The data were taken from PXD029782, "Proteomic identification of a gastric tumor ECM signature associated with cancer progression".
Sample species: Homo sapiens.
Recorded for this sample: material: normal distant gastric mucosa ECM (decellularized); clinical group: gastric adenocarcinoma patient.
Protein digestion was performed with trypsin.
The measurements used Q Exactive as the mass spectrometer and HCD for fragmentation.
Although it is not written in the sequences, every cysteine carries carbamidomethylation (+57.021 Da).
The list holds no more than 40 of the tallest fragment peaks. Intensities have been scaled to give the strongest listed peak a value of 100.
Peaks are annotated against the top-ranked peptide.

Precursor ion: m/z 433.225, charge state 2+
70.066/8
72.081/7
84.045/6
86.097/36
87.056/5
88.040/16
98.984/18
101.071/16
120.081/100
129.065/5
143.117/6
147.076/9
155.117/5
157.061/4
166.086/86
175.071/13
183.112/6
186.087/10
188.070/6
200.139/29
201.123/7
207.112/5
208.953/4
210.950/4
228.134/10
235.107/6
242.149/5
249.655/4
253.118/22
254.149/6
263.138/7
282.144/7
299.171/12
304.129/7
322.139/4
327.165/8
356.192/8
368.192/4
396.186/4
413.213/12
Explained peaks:
mz,ion
166.09,y1
253.12,y2
228.13,b2
356.19,b3
413.21,b4
235.11,y2-H2O
322.14,y3-H2O
396.19,b4-NH3
87.06,a1
200.14,a2
147.08,SS-CO internal
157.06,SS-H2O internal
175.07,SS internal
183.11,IS-H2O internal
186.09,QG internal
201.12,IS internal
242.15,LQ internal
299.17,LQG internal
84.05,Q-NH3 immonium
86.10,L/I immonium
101.07,Q immonium
120.08,F immonium
Top hit: NLQGISSF
Posterior probability: 0.98
Competing matches: nothing close
Mods: none; Formula: C38H60N10O13; Theoretical neutral mass: 864.4341 Da; Share of listed intensity explained: 76%; Bonds covered: 5 of 7; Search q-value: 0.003; Source protein: Collagen alpha-2(VI) chain (COL6A2, P12110); Location: 121-128; Specificity: one end was not made by the enzyme; Residues the ladder does not order: N1-L2, I5-S6